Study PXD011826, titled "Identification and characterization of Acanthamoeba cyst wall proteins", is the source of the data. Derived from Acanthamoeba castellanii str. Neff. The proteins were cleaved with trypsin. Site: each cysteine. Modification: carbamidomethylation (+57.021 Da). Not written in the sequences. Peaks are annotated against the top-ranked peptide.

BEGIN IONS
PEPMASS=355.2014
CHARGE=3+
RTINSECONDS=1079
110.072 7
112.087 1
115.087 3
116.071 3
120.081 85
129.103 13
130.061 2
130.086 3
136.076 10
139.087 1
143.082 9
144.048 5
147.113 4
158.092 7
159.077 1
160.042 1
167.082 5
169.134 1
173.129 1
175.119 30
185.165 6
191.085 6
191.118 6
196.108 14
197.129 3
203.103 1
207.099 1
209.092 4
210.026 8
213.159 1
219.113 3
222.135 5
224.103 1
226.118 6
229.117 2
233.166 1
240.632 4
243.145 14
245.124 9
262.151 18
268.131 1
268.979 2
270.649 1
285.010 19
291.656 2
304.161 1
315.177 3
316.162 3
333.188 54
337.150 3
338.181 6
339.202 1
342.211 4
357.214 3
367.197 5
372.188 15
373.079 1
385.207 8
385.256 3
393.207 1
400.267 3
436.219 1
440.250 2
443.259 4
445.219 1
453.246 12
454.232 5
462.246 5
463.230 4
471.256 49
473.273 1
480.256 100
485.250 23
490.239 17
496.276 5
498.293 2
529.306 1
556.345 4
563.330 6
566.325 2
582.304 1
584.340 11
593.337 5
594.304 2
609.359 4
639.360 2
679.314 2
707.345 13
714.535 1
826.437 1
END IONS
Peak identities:
175.119 → y1 +R
262.151 → y2 +S
333.188 → y3 +A
480.256 → y4 +F
240.632 → y4++
593.337 → y5 +I
243.145 → b2 +NK
372.188 → b3 +E
471.256 → b4 +V
584.340 → b5 +I
158.092 → y1-NH3
245.124 → y2-NH3
315.177 → y3-H2O
316.162 → y3-NH3
462.246 → y4-H2O
463.230 → y4-NH3
226.118 → b2-NH3
453.246 → b4-H2O
454.232 → b4-NH3
566.325 → b5-H2O
443.259 → a4
556.345 → a5
159.077 → internal AS
185.165 → internal VI-CO
191.118 → internal FA-CO
213.159 → internal VI
219.113 → internal FA
229.117 → internal EV
339.202 → internal KEV-H2O
357.214 → internal KEV
112.087 → R-NH3 immonium
120.081 → F immonium
Sequences that fit:
  NKEVIFASR (99%)
Modifications: none | Elemental formula: C47H78N14O14 | Monoisotopic mass: 1062.5822 Da | Matched intensity: 65% | Cleavages seen: 7 of 8 | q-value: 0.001 | Protein: Oxidoreductase, zincbinding dehydrogenase superfamily protein (ACA1_315630, L8GYF9) | Taxon: Acanthamoeba castellanii | Observed mass: 1062.582 Da